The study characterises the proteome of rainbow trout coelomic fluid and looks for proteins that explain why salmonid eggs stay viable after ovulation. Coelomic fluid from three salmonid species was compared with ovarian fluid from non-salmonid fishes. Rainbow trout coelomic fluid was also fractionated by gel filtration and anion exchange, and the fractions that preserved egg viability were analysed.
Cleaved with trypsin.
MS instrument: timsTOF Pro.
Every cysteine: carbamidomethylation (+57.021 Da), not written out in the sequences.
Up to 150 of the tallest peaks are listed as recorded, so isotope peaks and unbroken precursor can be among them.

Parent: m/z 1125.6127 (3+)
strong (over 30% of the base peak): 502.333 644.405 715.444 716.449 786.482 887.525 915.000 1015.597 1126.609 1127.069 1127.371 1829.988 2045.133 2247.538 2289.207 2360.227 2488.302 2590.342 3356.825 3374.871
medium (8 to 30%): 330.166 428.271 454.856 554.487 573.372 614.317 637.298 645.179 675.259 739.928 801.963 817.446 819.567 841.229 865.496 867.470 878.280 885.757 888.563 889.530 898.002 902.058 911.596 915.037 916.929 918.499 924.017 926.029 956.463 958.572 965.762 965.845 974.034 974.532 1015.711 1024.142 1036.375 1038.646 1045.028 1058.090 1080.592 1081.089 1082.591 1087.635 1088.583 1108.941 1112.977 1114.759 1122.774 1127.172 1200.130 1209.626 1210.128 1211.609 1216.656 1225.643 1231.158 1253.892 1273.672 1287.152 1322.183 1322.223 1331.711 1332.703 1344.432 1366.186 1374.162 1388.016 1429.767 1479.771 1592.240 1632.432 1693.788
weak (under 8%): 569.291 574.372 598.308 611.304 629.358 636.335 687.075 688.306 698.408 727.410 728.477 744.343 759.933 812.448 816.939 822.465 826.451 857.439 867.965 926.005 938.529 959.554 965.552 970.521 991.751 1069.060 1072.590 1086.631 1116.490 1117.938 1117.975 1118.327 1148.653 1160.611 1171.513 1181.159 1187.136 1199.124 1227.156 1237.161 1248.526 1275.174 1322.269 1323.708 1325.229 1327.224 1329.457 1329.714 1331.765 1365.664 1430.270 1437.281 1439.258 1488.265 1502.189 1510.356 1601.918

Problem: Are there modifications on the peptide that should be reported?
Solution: No modification to report.

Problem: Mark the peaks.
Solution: b23 2360.227; b20 2045.133; b25 2488.302; y8 786.482; y7 715.444; y11 1015.597; y6 644.405; y9 887.525; y4 502.333; b18-H2O²⁺ 915.000; b22 2289.207; b18-NH3 1829.988; y7 13C 716.449; y10 958.572; b21²⁺ 13C 1081.089; b3 330.166; y15 1429.767; y25²⁺ 1225.643; b21²⁺ 1080.592; b17²⁺ 867.470; b18²⁺ 924.017; b24-H2O²⁺ 1200.130; b27-NH3²⁺ 1322.183; b16²⁺ 13C 817.446; y5 573.372; b6 614.317; y25-H2O²⁺ 1216.656; y26²⁺ 1275.174; b16²⁺ 816.939; y7-NH3 698.408; b30²⁺ 1437.281; b17²⁺ 13C 867.965; y17-H2O²⁺ 812.448; b8 826.451; y12 1086.631; y5 13C 574.372; b7 727.410

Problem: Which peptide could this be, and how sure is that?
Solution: ISEVQGLVVSQVGHQATLVVDEAGATAAAATIIR, firm

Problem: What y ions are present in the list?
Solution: y4, y5, y6, y7, y8, y9, y10, y11, y12, y15, y25 and y26.

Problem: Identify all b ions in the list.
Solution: b3, b6, b7, b8, b16, b17, b18, b20, b21, b22, b23, b25 and b30.

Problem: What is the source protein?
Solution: Thyroxine-binding globulin (LOC116057271, A0A8D0ATM5, Sander lucioperca), residues 355 to 388; it is shared, with other genes numbering 1.

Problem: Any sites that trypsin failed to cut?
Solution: No site was missed.